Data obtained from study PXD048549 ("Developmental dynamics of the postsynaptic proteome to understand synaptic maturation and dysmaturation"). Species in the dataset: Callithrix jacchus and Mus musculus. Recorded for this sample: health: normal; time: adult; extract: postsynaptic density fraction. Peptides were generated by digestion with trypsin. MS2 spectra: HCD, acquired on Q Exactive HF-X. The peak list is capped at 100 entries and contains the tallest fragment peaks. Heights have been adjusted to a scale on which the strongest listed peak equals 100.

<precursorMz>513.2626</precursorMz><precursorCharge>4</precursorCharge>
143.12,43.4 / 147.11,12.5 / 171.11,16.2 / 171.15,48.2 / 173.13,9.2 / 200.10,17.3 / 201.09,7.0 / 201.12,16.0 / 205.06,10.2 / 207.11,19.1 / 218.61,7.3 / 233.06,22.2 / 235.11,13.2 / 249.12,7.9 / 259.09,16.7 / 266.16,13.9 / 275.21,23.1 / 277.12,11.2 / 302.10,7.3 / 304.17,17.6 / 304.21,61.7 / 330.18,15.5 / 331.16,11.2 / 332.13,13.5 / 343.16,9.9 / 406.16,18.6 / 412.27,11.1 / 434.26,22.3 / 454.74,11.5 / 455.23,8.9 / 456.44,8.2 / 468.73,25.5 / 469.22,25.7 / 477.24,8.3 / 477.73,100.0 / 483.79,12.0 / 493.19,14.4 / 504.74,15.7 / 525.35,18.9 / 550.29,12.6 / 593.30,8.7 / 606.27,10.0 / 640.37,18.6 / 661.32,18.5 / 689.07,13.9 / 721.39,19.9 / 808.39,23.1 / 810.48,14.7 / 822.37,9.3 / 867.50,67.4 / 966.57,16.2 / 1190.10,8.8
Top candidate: ISFEEFC[Carboxymethyl]AVVGGLDIHKK
Confidence: 0.99
Modifications: carboxymethylation on C7
Backbone bonds with an ion: 11 of 17
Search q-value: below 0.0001
Residues whose order the peaks leave open: I1-S2, F3-E4, F6-V9, G12-L13
Interpreted peaks:
147.11 → y1
173.13 → a2
201.12 → b2
275.21 → y2
330.18 → b3-H2O
332.13 → int(C[Carboxymethyl]AV)
343.16 → int(GGLD)
406.16 → int(FEE)
412.27 → y3
434.26 → y8^2+
477.24 → b4
483.79 → y9^2+
493.19 → int(SFEE)
525.35 → y4
606.27 → b5
640.37 → y5
810.48 → y7
867.50 → y8
966.57 → y9